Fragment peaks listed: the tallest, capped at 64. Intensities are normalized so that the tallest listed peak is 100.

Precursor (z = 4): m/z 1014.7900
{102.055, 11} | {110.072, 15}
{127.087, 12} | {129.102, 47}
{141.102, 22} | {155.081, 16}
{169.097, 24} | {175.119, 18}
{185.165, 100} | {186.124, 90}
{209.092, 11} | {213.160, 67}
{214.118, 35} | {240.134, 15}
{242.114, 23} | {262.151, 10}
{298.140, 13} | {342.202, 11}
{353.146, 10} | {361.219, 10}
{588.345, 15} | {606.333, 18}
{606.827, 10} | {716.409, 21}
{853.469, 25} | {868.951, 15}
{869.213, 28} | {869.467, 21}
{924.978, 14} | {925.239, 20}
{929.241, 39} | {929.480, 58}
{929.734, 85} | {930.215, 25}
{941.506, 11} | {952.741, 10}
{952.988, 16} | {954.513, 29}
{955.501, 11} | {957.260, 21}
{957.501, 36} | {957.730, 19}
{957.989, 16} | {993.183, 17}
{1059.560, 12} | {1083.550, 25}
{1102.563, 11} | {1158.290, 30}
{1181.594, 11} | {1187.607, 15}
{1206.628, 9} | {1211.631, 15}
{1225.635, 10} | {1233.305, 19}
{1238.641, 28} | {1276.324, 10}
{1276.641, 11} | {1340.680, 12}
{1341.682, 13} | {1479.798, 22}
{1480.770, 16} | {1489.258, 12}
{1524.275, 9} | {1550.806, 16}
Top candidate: LVEPGSPAEKAGLLAGDRLVEVNGENVEKETHQQVVSR via the M+1 peak
ID confidence: high
Not ruled out: n/a
PTMs: none; Elemental formula: C173H288N52O60; Monoisotopic mass: 4054.1083 Da; Matched intensity: 41%; Protein: Na(+)/H(+) exchange regulatory cofactor NHE-RF1 (NHERF1, O14745); Location: 41-78; Precursor neutral mass: 4055.131 Da (M+1 peak); Order not shown by the fragments: L1-V2, P4-S6, P7-K10, A11-D17, R18-V27, Q34-V35
Interpreted peaks:
* 102.055 = immonium E
* 110.072 = immonium H
* 175.119 = y1
* 185.165 = a2
* 213.160 = b2
* 242.114 = int PGS
* 262.151 = y2
* 298.140 = int PAE
* 342.202 = b3
* 361.219 = y3
* 588.345 = y5
* 606.333 = y10++
* 716.409 = y6
* 853.469 = y7
* 929.241 = y35++++
* 954.513 = y8
* 1083.550 = y9
* 1158.290 = y32+++
* 1211.631 = y10
* 1225.635 = y21++
* 1238.641 = y35+++
* 1340.680 = y11
* 1341.682 = y11 isotope
* 1479.798 = y27-H2O++
* 1524.275 = y28++

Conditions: The sample under study is from Homo sapiens. Experimental condition: material: peripheral blood mononuclear cells; treatment: inflammatory stimulation; extract: cytoplasmic protein fraction; method: Q Exactive, shotgun LC-MS/MS. The proteins were cleaved with trypsin. Note that fragmentation was by HCD.